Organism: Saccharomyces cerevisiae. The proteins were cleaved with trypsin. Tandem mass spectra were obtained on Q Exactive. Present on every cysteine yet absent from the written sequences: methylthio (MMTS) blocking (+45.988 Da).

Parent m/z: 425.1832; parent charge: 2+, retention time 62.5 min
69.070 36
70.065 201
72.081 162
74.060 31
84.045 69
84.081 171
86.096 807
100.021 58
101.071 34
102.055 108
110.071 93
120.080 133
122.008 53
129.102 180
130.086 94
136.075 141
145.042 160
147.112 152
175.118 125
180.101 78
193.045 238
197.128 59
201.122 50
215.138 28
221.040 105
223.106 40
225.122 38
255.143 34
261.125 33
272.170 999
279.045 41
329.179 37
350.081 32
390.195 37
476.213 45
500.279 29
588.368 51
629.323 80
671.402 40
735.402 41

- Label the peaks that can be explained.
  m/z 70.065: immonium P
m/z 84.045: immonium E-H2O
m/z 86.096: immonium L/I
m/z 102.055: immonium E
m/z 175.118: y1
m/z 193.045: a2
m/z 221.040: b2
m/z 255.143: y2-NH3
m/z 272.170: y2
m/z 279.045: int. CE
m/z 350.081: b3
m/z 500.279: y4
m/z 629.323: y5

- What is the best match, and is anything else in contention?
  ACELDPR, 95%

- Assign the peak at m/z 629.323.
  The signal at m/z 629.323 corresponds to y5, namely the last 5 residues (ELDPR), charge 1+.

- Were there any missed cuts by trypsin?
  Zero missed sites.